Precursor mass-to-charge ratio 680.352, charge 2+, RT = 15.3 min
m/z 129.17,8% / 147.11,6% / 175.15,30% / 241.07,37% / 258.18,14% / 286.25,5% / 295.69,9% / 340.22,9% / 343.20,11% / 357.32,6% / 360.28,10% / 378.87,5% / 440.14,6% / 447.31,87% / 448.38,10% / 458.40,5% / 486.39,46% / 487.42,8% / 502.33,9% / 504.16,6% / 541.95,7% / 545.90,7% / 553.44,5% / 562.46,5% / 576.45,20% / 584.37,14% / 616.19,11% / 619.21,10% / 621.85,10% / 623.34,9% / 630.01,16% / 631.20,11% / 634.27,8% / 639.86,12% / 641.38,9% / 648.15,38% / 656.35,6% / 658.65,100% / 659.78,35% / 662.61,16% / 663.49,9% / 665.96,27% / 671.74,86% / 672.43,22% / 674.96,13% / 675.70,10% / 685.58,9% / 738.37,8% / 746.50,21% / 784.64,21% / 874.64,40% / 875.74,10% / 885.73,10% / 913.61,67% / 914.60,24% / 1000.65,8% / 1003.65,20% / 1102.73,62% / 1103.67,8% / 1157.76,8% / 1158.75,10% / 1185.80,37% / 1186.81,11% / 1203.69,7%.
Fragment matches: 175.15: y1, 360.28: y3, 447.31: y4, 576.45: y5, 675.70: y6, 746.50: y7, 874.64: y8, 1003.65: y9, 502.33: y9(2+), 1102.73: y10, 630.01: y11(2+), 258.18: b2, 357.32: b3, 486.39: b4, 685.58: b6, 784.64: b7, 913.61: b8, 1000.65: b9, 1185.80: b11, 286.25: y2-NH3, 340.22: b3-NH3, 458.40: a4, 1157.76: a11, 671.74: prec-H2O(2+), 448.38: y4 iso1, 487.42: b4 iso1, 875.74: y8 iso1, 914.60: b8 iso1, 1103.67: y10 iso1, 1186.81: b11 iso1
Peptide: TRVEQAVESGQR [near certain]
Formula: C54H94N20O21
Bonds covered: 10 of 11
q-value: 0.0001
Species: Methylorubrum extorquens
Neutral mass: 1358.689 Da
Residues whose order the peaks leave open: G10-Q11

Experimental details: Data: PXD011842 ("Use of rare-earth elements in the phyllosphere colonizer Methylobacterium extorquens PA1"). Sample species: Methylorubrum extorquens PA1. Sample conditions: strain: PA1; material: bacterial cells. The proteins underwent trypsin digestion. Mass spectrometer: Orbitrap Fusion. Fragmentation method: HCD. MS2 resolution: low (0.5 m/z tolerance).